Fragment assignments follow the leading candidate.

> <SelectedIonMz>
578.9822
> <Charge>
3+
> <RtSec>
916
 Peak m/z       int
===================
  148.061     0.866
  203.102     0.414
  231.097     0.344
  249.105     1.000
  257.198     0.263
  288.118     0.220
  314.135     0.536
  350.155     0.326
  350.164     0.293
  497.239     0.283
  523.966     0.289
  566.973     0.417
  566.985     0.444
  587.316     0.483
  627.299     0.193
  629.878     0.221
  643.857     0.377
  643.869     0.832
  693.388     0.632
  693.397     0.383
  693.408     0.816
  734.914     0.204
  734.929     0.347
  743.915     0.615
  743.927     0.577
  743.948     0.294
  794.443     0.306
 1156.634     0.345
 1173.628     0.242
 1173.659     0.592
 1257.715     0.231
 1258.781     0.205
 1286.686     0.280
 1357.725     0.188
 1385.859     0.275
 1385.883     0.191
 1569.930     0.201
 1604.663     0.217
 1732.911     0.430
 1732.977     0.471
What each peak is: y1 = 148.061 | y2 = 249.105 | y3 = 350.155 | b10 = 1173.628 | b10(2+) = 587.316 | b11(2+) = 643.869 | b12(2+) = 693.397 | b13(2+) = 743.927 | b14(2+) = 794.443 | y2-18 = 231.097 | b10-17 = 1156.634 | b13-18(2+) = 734.914
Matches:
- KTTIRLMNSQLVTTE 0.90
Modified residues: none
Molecular formula: C73H131N21O25S
Mass error: -5.6 ppm
Matched intensity: 37%
Bond coverage: 5 of 14
Protein: Beta-galactoside alpha-2,6-sialyltransferase 1 (ST6GAL1, P15907)
Location: 226-240
Protein's organism: Homo sapiens

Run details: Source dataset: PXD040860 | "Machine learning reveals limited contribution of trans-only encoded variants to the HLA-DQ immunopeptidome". The origin of the sample is Homo sapiens. Conditions of this sample: run type: fraction series; strain: IHW09004; material: HLA-homozygous B lymphoblastoid cells; medium: RPMI with 15% fetal bovine serum and sodium pyruvate; extract: HLA-DQ-bound peptides (SPVL3 antibody affinity eluate); fraction: RP-HPLC fraction 20. Enzyme field: none; sample not digested. Note that the instrument was TripleTOF 5600.